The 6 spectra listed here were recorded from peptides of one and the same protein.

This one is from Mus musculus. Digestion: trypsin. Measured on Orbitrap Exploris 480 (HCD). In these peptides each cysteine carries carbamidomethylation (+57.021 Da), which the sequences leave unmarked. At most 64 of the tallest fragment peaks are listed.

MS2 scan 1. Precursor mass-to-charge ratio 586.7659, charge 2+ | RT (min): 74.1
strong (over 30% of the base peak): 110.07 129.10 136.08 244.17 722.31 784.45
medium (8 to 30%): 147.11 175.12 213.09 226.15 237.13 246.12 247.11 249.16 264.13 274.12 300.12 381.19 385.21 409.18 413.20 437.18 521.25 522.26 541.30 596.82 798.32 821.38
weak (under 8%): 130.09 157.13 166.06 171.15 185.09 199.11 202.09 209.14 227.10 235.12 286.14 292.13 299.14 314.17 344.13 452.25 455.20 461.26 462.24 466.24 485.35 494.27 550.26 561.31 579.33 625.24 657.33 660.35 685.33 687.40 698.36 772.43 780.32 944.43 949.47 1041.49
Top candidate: MPDMHVSMPK
Certainty: 0.99
Fragment annotation: 244.17: y2; 110.07: imm H; 129.10: y1-18; 147.11: y1; 226.15: y2-18; 521.25: y9(2+); 798.32: b7; 944.43: y8; 1041.49: y9; 698.36: y6; 780.32: b7-18; 561.31: y5; 130.09: y1-17; 462.24: y4; 344.13: b3

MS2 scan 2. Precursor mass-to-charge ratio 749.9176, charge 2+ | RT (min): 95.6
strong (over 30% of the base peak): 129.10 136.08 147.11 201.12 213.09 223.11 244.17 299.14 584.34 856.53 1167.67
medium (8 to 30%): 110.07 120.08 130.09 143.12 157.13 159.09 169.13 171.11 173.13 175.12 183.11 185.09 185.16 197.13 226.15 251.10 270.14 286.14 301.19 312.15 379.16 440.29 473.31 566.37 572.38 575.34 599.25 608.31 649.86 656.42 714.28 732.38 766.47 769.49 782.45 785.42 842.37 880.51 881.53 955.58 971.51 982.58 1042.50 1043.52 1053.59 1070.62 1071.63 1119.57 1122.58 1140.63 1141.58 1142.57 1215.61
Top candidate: ISMPDVSLNLKGPK
Certainty: 0.99
Fragment annotation: 584.34: y11(2+); 1167.67: y11; 129.10: y1-18; 244.17: y2; 201.12: b2; 856.53: y8; 147.11: y1; 1070.62: y10; 173.13: a2; 130.09: y1-17; 1053.59: y10-17; 183.11: b2-18; 301.19: y3; 649.86: y12(2+); 312.15: int PDV; 769.49: y7; 226.15: y2-18; 575.34: y11-18(2+)

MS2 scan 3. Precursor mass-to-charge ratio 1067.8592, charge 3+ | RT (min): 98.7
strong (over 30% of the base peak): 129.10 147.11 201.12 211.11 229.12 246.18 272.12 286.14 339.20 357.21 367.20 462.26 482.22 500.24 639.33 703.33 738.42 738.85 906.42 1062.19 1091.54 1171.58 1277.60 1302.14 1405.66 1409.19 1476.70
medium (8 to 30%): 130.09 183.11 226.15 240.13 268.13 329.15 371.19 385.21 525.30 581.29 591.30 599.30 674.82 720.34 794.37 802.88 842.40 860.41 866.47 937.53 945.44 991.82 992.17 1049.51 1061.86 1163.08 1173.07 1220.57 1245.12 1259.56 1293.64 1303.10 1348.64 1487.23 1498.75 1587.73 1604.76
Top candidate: EVGVDVNFPKVEANVQAGAGEGKWEESEVK
Certainty: 0.99
Fragment annotation: 1171.58: y22(2+); 1405.66: y13; 201.12: a2; 1476.70: y14; 129.10: y1-18; 1277.60: y11; 482.22: b5-18; 906.42: y7; 286.14: b3; 246.18: y2; 1091.54: y9; 272.12: int GVD; 147.11: y1; 1062.19: parent-17(3+); 500.24: b5; 211.11: b2-18; 1409.19: y26(2+); 1302.14: y24(2+); 462.26: y4; 357.21: y3-18; 703.33: y13(2+); 738.85: y14(2+); 367.20: b4-18; 229.12: b2; 860.41: b8; 842.40: b8-18; 591.30: y5; 1348.64: y12; 226.15: int PK; 130.09: y1-17; 1245.12: y23(2+); 1604.76: y15; 720.34: y6; 794.37: y15-17(2+); 1587.73: y15-17; 268.13: b3-18; 1220.57: y10; 371.19: int VGVD; 599.30: b6; 525.30: int PKVEA; 385.21: b4; 581.29: b6-18; 1163.08: y22-17(2+); 991.82: y28(3+); 1487.23: y28(2+); 802.88: y15(2+); 329.15: int DVN; 1498.75: b14; 1293.64: y24-17(2+); 1061.86: parent-18(3+); 674.82: y12(2+)

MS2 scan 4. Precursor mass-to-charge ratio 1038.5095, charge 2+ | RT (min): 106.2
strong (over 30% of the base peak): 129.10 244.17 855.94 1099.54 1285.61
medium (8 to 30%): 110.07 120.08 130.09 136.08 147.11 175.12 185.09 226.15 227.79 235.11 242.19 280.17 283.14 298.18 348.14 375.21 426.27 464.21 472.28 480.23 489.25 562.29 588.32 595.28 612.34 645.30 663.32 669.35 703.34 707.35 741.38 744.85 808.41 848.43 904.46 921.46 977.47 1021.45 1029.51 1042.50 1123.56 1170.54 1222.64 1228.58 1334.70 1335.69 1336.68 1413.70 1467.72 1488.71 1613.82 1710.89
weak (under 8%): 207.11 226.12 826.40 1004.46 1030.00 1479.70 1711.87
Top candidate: FSMPSLKGEGPELDVNMPK
Certainty: 0.99
Fragment annotation: 244.17: y2; 1285.61: y12; 129.10: y1-18; 855.94: y16(2+); 1099.54: y10; 426.27: int PSLK; 588.32: y5; 1413.70: y13; 147.11: y1; 489.25: y4; 280.17: int PSL-18; 375.21: y3; 226.15: y2-18; 120.08: imm F; 235.11: b2; 348.14: b3-18; 1029.51: parent-18(2+); 298.18: int PSL; 1488.71: b14; 707.35: y13(2+); 977.47: b9; 185.09: int PS; 703.34: y6; 921.46: y17(2+); 612.34: int PSLKGE; 1228.58: y11; 744.85: b14(2+); 242.19: int LK; 480.23: b9-18(2+); 645.30: b6-18; 1613.82: y15; 848.43: b8; 130.09: y1-17; 663.32: b6; 1030.00: parent-17(2+); 207.11: a2

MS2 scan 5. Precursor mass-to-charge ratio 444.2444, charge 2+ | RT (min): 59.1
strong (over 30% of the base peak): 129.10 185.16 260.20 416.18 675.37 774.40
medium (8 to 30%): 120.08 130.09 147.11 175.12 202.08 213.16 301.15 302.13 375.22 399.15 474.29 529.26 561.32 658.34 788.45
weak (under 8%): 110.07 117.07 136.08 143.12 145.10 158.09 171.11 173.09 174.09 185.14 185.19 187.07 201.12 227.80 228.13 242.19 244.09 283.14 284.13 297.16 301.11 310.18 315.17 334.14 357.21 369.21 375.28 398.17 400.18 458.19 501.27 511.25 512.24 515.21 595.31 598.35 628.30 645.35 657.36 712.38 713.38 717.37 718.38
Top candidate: LGGGEVDLK
Certainty: 0.99
Fragment annotation: 260.20: y2; 129.10: y1-18; 774.40: y8; 147.11: y1; 375.22: y3; 474.29: y4; 130.09: y1-17; 171.11: b2; 143.12: a2; 228.13: b3; 301.11: int GGGE; 242.19: y2-18; 244.09: int GGE; 357.21: y3-18

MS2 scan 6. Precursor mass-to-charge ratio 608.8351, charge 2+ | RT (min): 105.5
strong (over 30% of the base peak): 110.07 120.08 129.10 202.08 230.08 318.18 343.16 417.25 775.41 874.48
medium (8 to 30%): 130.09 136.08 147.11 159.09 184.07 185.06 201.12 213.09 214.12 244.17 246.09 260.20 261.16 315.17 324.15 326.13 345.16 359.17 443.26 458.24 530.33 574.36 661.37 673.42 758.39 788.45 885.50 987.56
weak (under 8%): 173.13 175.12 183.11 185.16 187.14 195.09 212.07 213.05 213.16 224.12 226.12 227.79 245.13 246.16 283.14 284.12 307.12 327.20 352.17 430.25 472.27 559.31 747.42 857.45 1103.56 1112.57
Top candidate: ISMPDVSLNLK
Certainty: 0.99
Fragment annotation: 129.10: y1-18; 885.50: y8; 147.11: y1; 201.12: b2; 443.26: y8(2+); 260.20: y2; 130.09: y1-17; 788.45: y7; 673.42: y6; 574.36: y5; 173.13: a2; 183.11: b2-18
Likely co-fragmented peptide: NDIVNMLVGNK, charge 2, m/z 608.82; its peaks: 230.08: b2; 261.16: y2; 318.18: y3; 343.16: b3; 417.25: y4; 530.33: y5; 661.37: y6; 775.41: y7; 874.48: y8; 987.56: y9

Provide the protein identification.
AHNAK nucleoprotein (Ahnak, E9Q616).